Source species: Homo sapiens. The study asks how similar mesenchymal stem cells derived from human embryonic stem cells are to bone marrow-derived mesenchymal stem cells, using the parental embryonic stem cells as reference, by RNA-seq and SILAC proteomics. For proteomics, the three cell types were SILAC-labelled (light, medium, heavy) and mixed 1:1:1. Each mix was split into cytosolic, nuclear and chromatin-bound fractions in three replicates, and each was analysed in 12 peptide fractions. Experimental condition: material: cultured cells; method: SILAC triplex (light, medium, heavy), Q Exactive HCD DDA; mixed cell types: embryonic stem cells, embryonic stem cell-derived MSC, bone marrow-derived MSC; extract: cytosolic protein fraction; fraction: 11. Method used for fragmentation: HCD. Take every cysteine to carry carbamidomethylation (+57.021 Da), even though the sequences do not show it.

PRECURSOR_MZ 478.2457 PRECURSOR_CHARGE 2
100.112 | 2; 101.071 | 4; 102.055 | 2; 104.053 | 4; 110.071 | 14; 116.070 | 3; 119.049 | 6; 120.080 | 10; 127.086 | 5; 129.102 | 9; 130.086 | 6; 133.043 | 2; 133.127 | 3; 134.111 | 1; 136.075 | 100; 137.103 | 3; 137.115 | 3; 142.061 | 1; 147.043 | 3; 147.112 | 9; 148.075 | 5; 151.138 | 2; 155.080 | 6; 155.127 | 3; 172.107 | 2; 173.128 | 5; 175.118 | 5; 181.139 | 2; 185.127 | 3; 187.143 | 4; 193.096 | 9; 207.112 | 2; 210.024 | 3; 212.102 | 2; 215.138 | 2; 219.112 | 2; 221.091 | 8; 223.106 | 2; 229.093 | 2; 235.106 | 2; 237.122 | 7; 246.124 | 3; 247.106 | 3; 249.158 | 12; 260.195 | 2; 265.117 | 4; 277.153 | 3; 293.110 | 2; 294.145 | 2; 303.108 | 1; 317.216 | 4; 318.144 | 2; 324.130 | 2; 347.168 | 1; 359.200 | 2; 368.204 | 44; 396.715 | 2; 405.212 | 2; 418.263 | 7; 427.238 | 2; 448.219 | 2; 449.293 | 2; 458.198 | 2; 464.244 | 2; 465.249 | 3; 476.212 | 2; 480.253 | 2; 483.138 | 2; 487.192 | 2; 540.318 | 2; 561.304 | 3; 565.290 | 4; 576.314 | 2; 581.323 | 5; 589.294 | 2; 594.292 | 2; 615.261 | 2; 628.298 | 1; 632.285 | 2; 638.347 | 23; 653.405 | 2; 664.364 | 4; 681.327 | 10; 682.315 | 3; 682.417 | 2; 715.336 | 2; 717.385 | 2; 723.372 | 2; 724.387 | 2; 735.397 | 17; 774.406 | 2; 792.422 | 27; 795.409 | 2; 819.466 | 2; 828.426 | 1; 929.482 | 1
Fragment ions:
147.112,y1 +K
260.195,y2 +L
317.216,y3 +G
418.263,y4 +T
581.323,y5 +Y
638.347,y6 +G
735.397,y7 +P
368.204,y7++
792.422,y8 +G
396.715,y8++
221.091,b2 +YG
318.144,b3 +P
129.102,y1-H2O
130.086,y1-NH3
717.385,y7-H2O
359.200,y7-H2O++
774.406,y8-H2O
193.096,a2
127.086,internal GP-CO
155.080,internal GP
212.102,internal GPG
237.122,internal YT-CO
247.106,internal YT-H2O
265.117,internal YT
476.212,internal PGYTG
589.294,internal PGYTGL
136.075,Imm-Y
Potential peptides: {"YGPGYTGLK": "secure, 99%"}
Modifications: none
Formula: C45H66N10O13
Matched intensity: 61%
Backbone bonds with an ion: 8 of 8
Protein: Ubiquitin carboxyl-terminal hydrolase 13 (USP13, Q92995)
Organism: Homo sapiens